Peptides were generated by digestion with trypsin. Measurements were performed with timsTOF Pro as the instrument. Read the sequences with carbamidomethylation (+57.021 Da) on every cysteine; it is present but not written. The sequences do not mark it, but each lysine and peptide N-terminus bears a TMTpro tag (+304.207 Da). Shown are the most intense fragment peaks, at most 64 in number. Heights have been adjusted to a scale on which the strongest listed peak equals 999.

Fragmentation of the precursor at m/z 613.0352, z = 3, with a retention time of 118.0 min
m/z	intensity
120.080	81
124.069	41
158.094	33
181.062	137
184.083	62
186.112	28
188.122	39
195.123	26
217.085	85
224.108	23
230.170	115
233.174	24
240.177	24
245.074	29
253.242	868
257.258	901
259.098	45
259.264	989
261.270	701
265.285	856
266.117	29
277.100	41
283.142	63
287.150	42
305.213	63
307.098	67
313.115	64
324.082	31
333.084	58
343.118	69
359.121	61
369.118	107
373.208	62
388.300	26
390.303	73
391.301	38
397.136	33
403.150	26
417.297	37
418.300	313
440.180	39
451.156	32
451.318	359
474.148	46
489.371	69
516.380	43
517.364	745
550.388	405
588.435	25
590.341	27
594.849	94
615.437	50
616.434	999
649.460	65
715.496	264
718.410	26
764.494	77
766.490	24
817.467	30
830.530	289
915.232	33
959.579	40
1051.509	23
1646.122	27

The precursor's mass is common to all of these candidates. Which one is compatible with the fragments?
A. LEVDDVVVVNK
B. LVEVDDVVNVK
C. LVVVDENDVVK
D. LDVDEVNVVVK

The answer is LVVVDENDVVK, option C.

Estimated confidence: high
Annotation:
| m/z | ion |
|---|---|
| 305.213 | whole tag |
| 359.121 | internal-DEN |
| 390.303 | a1 |
| 418.300 | b1 |
| 451.318 | y1 |
| 474.148 | internal-DEND |
| 489.371 | a2 |
| 517.364 | b2 |
| 550.388 | y2 |
| 588.435 | a3 |
| 616.434 | b3 |
| 649.460 | y3 |
| 715.496 | b4 |
| 764.494 | y4 |
| 830.530 | b5 |
| 959.579 | b6 |